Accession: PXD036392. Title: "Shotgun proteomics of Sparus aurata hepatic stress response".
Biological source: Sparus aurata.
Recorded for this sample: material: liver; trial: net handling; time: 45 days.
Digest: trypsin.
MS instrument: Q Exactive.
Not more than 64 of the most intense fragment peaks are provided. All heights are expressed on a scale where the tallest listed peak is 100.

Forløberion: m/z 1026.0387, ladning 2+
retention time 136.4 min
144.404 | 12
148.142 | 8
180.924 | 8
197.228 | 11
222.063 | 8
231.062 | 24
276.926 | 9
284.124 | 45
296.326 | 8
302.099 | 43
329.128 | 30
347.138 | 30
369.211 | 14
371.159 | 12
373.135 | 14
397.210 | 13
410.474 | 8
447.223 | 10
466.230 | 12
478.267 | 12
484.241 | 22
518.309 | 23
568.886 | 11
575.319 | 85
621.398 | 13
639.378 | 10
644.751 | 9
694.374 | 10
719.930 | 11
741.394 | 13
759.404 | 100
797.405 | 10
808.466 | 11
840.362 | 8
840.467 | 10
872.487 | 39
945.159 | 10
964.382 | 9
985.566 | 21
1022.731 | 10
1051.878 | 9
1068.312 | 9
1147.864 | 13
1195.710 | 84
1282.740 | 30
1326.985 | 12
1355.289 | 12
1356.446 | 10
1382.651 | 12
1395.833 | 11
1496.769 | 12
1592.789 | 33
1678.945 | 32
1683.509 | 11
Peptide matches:
* DDAAPADLSPILLPSPPAYK (confidence 0.99)
Modifications: none
Calculated monoisotopic mass: 2050.0623 Da
Intensity explained: 57%
Bonds covered: 11 of 19
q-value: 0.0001
Organism: Sparus aurata
Precursor neutral mass: 2050.063 Da
Order taken from the database: P5-D7, P10-I11, P14-S15, P17-K20
Matched peaks:
231.062: b2
284.124: int. PAD
302.099: b3
373.135: b4
397.210: int. PADL
478.267: y4
484.241: int. PADLS
575.319: y5
621.398: int. PILLPS
741.394: y7-H2O
759.404: y7
872.487: y8
985.566: y9
1195.710: y11
1282.740: y12
1395.833: y13
1678.945: y16